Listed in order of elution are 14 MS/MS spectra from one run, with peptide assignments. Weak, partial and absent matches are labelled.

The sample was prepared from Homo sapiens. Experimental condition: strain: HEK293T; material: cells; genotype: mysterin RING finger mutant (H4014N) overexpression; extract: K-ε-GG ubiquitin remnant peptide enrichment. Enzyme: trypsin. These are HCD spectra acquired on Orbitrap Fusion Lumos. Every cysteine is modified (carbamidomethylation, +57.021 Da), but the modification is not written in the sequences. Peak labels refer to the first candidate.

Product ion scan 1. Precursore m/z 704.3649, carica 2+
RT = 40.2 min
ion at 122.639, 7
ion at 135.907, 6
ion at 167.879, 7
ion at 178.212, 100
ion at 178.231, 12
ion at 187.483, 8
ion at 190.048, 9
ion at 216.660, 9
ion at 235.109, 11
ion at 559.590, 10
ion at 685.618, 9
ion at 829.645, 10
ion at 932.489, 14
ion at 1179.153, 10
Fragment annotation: 235.109 -> b2; 932.489 -> y9
Putative peptide: YALQSAAGK[GG]DAAK
Certainty: 55%
Alternative assignments: YALQSAAGKDAAK[GG] - 5%
These differ only in where the modification sits.

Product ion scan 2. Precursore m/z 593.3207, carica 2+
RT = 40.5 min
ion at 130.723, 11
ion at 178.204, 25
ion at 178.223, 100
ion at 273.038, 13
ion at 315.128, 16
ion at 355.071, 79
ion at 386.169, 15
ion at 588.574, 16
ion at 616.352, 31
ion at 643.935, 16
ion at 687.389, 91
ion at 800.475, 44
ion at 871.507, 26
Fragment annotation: 315.128 -> b4; 386.169 -> b5; 616.352 -> y4; 687.389 -> y5; 800.475 -> y6; 871.507 -> y7
Putative peptide: GAADAIAQAK[GG]R
Certainty: 90%
Modifications: a diglycine remnant of ubiquitin on K10
Calculated mass: 1184.6262 Da
Organism: Homo sapiens

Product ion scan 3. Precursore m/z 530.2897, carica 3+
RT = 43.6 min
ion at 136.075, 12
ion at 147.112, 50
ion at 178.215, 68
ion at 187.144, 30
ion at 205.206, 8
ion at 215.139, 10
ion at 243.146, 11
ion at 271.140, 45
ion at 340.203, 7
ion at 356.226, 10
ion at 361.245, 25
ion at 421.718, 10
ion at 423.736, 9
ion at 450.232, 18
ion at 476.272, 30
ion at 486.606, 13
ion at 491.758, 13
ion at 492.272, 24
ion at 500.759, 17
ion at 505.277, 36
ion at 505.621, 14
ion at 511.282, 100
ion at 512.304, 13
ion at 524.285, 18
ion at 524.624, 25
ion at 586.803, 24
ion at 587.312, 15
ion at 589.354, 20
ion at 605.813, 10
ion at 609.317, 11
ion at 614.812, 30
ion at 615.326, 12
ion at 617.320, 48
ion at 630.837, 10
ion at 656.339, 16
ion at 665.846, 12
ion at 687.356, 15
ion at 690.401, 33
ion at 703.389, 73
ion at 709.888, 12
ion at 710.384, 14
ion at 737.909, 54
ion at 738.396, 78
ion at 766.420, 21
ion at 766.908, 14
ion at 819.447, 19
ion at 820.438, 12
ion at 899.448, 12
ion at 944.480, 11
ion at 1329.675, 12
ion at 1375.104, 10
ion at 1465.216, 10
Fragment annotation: 147.112 -> y1; 356.226 -> b2; 361.245 -> y3; 450.232 -> b6 2+; 476.272 -> y4; 491.758 -> b7-H2O 2+; 500.759 -> b7 2+; 524.285 -> precursor-H2O 3+; 524.624 -> precursor-NH3 3+; 589.354 -> y5; 605.813 -> b9-H2O 2+; 614.812 -> b9 2+; 617.320 -> y10 2+; 656.339 -> b10-H2O 2+; 690.401 -> y6; 738.396 -> y11 2+; 819.447 -> y7; 899.448 -> b6; 1329.675 -> b10
Putative peptide: LK[GG]REEETLDTIK
Certainty: 99%
Modifications: a diglycine remnant of ubiquitin on K2
Calculated mass: 1587.8468 Da

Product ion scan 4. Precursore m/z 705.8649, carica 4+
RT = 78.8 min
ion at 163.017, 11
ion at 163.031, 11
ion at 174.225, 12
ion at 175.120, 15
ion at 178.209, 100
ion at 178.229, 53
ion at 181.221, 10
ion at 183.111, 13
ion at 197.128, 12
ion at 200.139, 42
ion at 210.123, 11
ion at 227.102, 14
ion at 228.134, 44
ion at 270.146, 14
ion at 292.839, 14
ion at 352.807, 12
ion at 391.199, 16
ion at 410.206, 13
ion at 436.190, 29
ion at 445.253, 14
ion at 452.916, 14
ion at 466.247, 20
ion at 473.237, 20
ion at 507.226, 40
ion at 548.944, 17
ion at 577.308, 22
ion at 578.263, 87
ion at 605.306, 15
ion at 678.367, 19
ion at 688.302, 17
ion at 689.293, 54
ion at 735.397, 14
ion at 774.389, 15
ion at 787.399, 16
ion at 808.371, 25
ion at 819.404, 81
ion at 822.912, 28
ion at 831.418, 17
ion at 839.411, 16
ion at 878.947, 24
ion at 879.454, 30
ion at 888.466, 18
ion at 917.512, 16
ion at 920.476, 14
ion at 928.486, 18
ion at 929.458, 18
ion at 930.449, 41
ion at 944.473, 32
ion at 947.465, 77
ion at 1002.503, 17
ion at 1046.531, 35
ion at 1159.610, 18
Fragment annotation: 200.139 -> a2; 210.123 -> b2-H2O; 228.134 -> b2; 391.199 -> b3; 410.206 -> y7 2+; 436.190 -> y3; 473.237 -> b4-NH3; 507.226 -> y4; 578.263 -> y5; 688.302 -> y6-H2O; 689.293 -> y6-NH3; 787.399 -> b12-NH3 2+; 819.404 -> y7; 822.912 -> b13-NH3 2+; 831.418 -> b13 2+; 878.947 -> b14-H2O 2+; 879.454 -> b14-NH3 2+; 928.486 -> b15-H2O 2+; 929.458 -> y8-H2O; 930.449 -> y8-NH3; 944.473 -> b8-NH3; 947.465 -> y8; 1046.531 -> y9; 1159.610 -> y10
Putative peptide: QVYVDKVEK[GG]MQQALVQLQAACEK
Certainty: 55%
Alternative assignments: QVYVDK[GG]VEKMQQALVQLQAACEK - 30%
These differ only in where the modification sits.
Organism: Homo sapiens

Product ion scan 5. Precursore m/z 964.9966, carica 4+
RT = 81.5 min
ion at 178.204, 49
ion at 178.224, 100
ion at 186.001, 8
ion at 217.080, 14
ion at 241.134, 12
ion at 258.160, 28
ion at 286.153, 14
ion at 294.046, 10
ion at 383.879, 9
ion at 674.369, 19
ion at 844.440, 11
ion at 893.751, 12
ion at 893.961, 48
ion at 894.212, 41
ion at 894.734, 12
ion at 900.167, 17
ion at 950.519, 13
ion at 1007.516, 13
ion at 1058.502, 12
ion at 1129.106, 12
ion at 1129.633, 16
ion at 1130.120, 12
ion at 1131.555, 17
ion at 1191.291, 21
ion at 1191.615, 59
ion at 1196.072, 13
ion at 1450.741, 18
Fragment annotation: 258.160 -> a2; 286.153 -> b2; 674.369 -> y6; 844.440 -> y15 2+; 893.961 -> y16 2+; 950.519 -> y17 2+; 1129.106 -> y20 2+; 1191.291 -> y30 3+; 1191.615 -> y30 3+ M+1
Putative peptide: WVPEITHHCPK[GG]TPFLLVGTQIDLRDDPSTIEK
Certainty: 60%

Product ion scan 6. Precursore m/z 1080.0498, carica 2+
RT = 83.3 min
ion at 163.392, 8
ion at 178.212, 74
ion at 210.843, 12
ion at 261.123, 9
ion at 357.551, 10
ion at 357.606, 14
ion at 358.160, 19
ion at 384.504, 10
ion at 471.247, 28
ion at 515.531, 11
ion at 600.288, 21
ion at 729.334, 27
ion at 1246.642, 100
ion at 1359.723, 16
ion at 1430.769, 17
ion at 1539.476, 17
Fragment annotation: 358.160 -> b3; 471.247 -> b4; 600.288 -> b5; 729.334 -> b6; 1246.642 -> y11; 1359.723 -> y12; 1430.769 -> y13
Putative peptide: [Acetyl]-SVELEEALPVTTAEGMAK[GG]K
Certainty: 85%
Modifications: acetylation on the N-terminus and a diglycine remnant of ubiquitin on K18
Calculated mass: 2158.0828 Da
Organism: Homo sapiens

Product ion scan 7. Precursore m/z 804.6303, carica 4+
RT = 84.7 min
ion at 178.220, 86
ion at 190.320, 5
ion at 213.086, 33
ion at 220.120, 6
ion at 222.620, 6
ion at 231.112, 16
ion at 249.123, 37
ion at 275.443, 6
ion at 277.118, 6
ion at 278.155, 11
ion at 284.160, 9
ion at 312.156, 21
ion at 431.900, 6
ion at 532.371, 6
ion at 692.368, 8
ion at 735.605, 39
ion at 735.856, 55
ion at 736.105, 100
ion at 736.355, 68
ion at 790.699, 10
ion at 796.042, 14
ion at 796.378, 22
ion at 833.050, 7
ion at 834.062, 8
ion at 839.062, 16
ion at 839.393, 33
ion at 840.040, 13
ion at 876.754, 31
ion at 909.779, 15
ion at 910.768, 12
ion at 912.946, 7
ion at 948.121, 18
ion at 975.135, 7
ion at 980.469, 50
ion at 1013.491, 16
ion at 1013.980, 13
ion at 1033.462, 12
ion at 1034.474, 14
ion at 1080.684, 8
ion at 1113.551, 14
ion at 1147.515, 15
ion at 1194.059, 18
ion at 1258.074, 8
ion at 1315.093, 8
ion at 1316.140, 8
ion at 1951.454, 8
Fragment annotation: 249.123 -> a2; 277.118 -> b2; 278.155 -> y2; 312.156 -> internal PDV; 735.605 -> y24 4+; 735.856 -> y24 4+ M+1; 736.105 -> y24 4+ M+2; 736.355 -> y24 4+ M+3; 796.042 -> y19 3+; 796.378 -> y19 3+ M+1; 839.062 -> y20 3+; 839.393 -> y20 3+ M+1; 876.754 -> y21 3+; 909.779 -> y22 3+; 948.121 -> y23 3+; 980.469 -> y24 3+; 1013.491 -> y16 2+; 1033.462 -> y8; 1034.474 -> y8 M+1; 1113.551 -> y18 2+; 1147.515 -> y9; 1258.074 -> y20 2+
Putative peptide: EFPDVLECTVSHAVEK[GG]INPDEREEMK
Certainty: 90%
Modifications: a diglycine remnant of ubiquitin on K16
Calculated mass: 3214.4911 Da
Organism: Homo sapiens

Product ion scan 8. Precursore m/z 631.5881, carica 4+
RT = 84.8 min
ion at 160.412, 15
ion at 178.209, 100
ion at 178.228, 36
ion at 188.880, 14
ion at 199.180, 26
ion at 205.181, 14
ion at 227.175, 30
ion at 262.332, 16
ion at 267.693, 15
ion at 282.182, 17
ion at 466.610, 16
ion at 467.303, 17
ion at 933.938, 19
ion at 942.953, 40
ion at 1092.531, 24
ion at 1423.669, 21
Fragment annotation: 199.180 -> a2; 227.175 -> b2; 933.938 -> y15-H2O 2+; 942.953 -> y15 2+; 1092.531 -> y8; 1423.669 -> y11
Putative peptide: LLLSVLPQHVAMEMK[GG]EDINTK
Certainty: 55%
Alternative assignments: LLLSVLPQHVAMEMKEDINTK[GG] - 5%
These differ only in where the modification sits.

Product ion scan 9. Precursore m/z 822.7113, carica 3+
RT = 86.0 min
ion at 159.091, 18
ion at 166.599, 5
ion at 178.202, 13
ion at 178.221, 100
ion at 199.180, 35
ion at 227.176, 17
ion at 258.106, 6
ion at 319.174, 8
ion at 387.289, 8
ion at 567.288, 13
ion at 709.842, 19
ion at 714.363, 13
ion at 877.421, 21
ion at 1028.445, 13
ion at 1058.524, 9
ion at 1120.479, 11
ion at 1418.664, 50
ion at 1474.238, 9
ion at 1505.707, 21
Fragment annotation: 159.091 -> imm W; 199.180 -> a2; 227.176 -> b2; 319.174 -> y3; 567.288 -> y5; 709.842 -> y11 2+; 714.363 -> y6; 877.421 -> y7; 1120.479 -> y17 2+; 1418.664 -> y11; 1505.707 -> y12
Putative peptide: IIWSCDWSPDSK[GG]YFFTGSR
Certainty: 90%
Modifications: a diglycine remnant of ubiquitin on K12
Calculated mass: 2465.1110 Da
Organism: Homo sapiens

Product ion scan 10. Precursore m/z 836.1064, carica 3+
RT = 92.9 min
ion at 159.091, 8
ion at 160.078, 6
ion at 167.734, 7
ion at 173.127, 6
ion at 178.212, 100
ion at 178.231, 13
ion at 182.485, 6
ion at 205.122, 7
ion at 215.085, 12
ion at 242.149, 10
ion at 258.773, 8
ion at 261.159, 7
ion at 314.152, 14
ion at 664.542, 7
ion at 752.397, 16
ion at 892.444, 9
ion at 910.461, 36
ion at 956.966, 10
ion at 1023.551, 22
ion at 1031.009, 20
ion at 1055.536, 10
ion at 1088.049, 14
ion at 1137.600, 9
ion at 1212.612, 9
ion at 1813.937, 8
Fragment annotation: 242.149 -> b3; 752.397 -> y5; 892.444 -> y7-H2O; 910.461 -> y7; 1023.551 -> y8; 1055.536 -> b10
Putative peptide: VAALENQISEVSELLGTYEK[GG]AK
Certainty: 55%
Alternative assignments: VAALENQISEVSELLGTYEKAK[GG] - 5%
These differ only in where the modification sits.

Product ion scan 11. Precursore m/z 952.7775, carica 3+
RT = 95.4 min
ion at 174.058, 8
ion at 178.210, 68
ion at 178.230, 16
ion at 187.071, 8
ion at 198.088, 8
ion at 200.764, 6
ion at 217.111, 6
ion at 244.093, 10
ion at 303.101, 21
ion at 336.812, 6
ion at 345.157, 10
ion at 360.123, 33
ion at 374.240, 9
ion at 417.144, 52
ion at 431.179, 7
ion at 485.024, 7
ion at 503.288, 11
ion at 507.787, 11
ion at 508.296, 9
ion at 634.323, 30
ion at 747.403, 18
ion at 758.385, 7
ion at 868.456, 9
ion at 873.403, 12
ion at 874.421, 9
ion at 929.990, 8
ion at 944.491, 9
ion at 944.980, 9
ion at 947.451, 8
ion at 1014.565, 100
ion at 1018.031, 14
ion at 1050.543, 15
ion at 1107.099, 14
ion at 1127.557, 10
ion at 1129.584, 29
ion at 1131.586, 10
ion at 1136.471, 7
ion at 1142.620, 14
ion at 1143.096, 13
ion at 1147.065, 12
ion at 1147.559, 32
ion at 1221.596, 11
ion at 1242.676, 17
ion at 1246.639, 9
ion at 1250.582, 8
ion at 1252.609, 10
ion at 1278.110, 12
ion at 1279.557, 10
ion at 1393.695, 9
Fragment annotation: 174.058 -> b1; 187.071 -> internal EG; 244.093 -> internal EGG; 303.101 -> b2; 360.123 -> b3; 374.240 -> y3; 417.144 -> b4; 507.787 -> y9 2+; 634.323 -> y5; 747.403 -> y6; 1014.565 -> y9; 1129.584 -> y10; 1147.065 -> y22 2+; 1147.559 -> y22 2+ M+1; 1242.676 -> y11
Putative peptide: [Acetyl]-MEGGFGSDFGGSGSGK[GG]LDPGLIMEQVK
Certainty: 90%
Modifications: acetylation on the N-terminus and a diglycine remnant of ubiquitin on K16
Calculated mass: 2855.3106 Da
Organism: Homo sapiens

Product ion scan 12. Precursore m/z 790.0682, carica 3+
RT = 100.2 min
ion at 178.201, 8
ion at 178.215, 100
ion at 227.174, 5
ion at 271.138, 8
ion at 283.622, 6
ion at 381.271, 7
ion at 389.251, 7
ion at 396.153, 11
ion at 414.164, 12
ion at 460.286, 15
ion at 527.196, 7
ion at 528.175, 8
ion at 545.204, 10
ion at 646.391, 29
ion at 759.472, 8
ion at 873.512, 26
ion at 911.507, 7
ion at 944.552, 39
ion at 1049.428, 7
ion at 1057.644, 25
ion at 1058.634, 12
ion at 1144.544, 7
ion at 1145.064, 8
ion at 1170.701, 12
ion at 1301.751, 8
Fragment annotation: 227.174 -> internal LL; 389.251 -> y2; 414.164 -> b4-H2O; 460.286 -> y3; 545.204 -> b5-H2O; 646.391 -> y5; 759.472 -> y6; 873.512 -> y7; 944.552 -> y8; 1049.428 -> b9-H2O; 1057.644 -> y9; 1170.701 -> y10; 1301.751 -> y11
Putative peptide: ETNSMVEEFMLLANISVAK[GG]K
Certainty: 90%
Modifications: a diglycine remnant of ubiquitin on K19
Calculated mass: 2367.1814 Da
Organism: Homo sapiens

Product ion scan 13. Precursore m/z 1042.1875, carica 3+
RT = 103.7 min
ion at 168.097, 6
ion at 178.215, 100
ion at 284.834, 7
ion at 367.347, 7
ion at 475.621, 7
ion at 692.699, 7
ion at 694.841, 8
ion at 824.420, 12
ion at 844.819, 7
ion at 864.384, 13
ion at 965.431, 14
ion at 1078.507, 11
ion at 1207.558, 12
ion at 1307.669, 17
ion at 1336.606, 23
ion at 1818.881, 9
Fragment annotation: 824.420 -> b7; 864.384 -> y6; 965.431 -> y7; 1078.507 -> y8; 1207.558 -> y9; 1307.669 -> b12; 1336.606 -> y10
Putative peptide: AK[GG]GQPDLPEGSLPIATVEELTDTFYYR
Certainty: 90%
Modifications: a diglycine remnant of ubiquitin on K2
Calculated mass: 3123.5401 Da
Organism: Homo sapiens

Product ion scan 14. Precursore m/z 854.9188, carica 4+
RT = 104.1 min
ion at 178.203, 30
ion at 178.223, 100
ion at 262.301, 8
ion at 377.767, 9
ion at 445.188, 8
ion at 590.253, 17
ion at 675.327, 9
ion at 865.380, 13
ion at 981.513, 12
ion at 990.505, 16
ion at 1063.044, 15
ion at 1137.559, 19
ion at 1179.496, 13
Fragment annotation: 590.253 -> b11 2+; 865.380 -> b8; 990.505 -> y8; 1063.044 -> y17 2+; 1137.559 -> y9; 1179.496 -> b11
Putative peptide: AVDQHNAEAQDIFGK[GG]NLNSLFNNMEELIK
Certainty: 60%